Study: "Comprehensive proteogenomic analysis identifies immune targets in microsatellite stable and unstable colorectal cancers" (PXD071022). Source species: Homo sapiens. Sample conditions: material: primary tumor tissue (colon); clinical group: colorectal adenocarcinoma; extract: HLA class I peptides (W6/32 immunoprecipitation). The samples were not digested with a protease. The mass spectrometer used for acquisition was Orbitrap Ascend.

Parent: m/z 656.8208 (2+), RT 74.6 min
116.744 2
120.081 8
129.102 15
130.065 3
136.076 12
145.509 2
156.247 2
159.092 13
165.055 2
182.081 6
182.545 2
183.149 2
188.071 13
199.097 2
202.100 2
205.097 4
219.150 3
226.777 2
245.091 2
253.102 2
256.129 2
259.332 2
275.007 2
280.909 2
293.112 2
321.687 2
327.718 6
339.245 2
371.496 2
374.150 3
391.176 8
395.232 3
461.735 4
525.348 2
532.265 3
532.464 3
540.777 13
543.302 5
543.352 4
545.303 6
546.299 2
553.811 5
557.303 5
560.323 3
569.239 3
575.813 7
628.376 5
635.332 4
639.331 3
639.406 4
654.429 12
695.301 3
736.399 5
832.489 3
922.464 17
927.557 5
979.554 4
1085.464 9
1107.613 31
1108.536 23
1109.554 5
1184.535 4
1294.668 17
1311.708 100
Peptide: KVLEEHGEWW, confident
Mods: none
Theoretical neutral mass: 1311.6248 Da
Mass error: +1.7 ppm
Matched intensity: 19%
Backbone bonds with an ion: 5 of 9
Residues the ladder does not order: L3-H6, G7-E8
Interpreted peaks: 159.092 (imm W); 205.097 (y1); 391.176 (y2); 461.735 (b8++); 736.399 (b6); 922.464 (b8); 1085.464 (y8); 1108.536 (b9); 1184.535 (y9)